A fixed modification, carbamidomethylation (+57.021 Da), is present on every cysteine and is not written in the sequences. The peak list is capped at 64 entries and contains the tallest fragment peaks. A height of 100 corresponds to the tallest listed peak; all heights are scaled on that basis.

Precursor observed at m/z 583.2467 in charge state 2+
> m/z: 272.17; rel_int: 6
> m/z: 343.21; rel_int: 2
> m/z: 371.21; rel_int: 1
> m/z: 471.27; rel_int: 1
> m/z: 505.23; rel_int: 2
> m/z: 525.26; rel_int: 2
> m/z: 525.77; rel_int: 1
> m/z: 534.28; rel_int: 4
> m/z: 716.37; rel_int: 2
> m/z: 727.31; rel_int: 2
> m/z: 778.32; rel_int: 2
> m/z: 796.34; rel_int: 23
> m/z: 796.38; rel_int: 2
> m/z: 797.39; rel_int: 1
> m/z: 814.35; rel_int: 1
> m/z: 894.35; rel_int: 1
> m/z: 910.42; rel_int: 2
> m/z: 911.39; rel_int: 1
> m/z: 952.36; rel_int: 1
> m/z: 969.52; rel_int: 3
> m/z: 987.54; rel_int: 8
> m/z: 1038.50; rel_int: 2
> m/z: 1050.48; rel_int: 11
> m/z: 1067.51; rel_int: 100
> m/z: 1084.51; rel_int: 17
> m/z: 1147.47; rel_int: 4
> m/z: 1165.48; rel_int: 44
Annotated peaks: y2+ = 272.17; y6+ = 894.35; b3+ = 371.21; b5+ = 727.31; y6-H3PO4+ = 796.38; y7-H3PO4+ = 911.39; b6-H3PO4+ = 796.34; a3+ = 343.21; parent+ = 1165.48
Ranking:
- RDVY(ph)LS(ph)PR (confidence 99%)
Error: +5.0 ppm | Intensity explained: 33% | Backbone bonds with an ion: 4 of 7 | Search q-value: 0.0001 | Residues the ladder does not order: R1-D2, Y4-L5, P7-R8

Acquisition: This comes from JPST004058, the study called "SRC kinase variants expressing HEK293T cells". Taxonomy: Homo sapiens. Experimental condition: strain: HEK293T; material: cell lysate; extract: TiO2 phosphopeptide enrichment. Digestion of the proteins employed trypsin.